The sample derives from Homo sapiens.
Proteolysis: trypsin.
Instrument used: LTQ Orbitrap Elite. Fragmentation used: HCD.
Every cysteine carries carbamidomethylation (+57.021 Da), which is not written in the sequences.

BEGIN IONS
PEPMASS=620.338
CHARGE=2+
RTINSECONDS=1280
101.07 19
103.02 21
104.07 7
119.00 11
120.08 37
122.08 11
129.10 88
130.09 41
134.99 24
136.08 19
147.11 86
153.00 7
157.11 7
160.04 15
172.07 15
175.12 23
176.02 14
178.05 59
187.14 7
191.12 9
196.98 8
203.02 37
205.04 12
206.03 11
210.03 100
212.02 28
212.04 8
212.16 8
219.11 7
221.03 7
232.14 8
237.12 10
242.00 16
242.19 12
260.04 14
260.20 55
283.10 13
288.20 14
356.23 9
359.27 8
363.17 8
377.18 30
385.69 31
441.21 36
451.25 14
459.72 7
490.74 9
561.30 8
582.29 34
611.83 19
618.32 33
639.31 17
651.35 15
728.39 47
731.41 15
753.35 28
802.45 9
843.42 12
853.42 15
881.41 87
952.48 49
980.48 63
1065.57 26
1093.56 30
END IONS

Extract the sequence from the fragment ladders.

Precursor m/z 620.338 at 2+ works out to 1238.661 Da neutral mass.

Starting from water plus a proton (19.018), the y series reads from the C-terminus:
y1 147.11: +128.09 = K
y2 260.20: +113.09 = L/I
y3 359.27: +99.07 = V
From the last y ion to the intact peptide (MH+): 880.40 = a stretch of undetermined residues

Starting from a proton (1.007), the b series reads from the N-terminus:
b 451.25: +450.24 = a stretch of undetermined residues
b 582.29: +131.04 = M
b 639.31: +57.02 = G
b 753.35: +114.04 = N
b 881.41: +128.06 = Q
b 980.48: +99.07 = V
b 1093.56: +113.08 = L/I
The whole peptide (MH+ - H2O) lies 128.10 above the last b ion, matching K

Sequence with mass gaps: [gap 450.24]MGNQVLK. I and L are not distinguished.

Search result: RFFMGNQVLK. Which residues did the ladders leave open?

RFF weighs 450.238, for the gap of 450.24.
Peptide mass: 1238.659 Da (calculated).

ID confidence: 0.99
Assignments:
101.07,immonium Q
120.08,immonium F
129.10,y1-H2O
130.09,y1-NH3
147.11,y1
242.19,y2-H2O
260.20,y2
359.27,y3
377.18,b6^2+
441.21,b7^2+
451.25,b3
490.74,b8^2+
582.29,b4
611.83,precursor-NH3^2+
639.31,b5
753.35,b6
853.42,a7
881.41,b7
952.48,a8
980.48,b8
1065.57,a9
1093.56,b9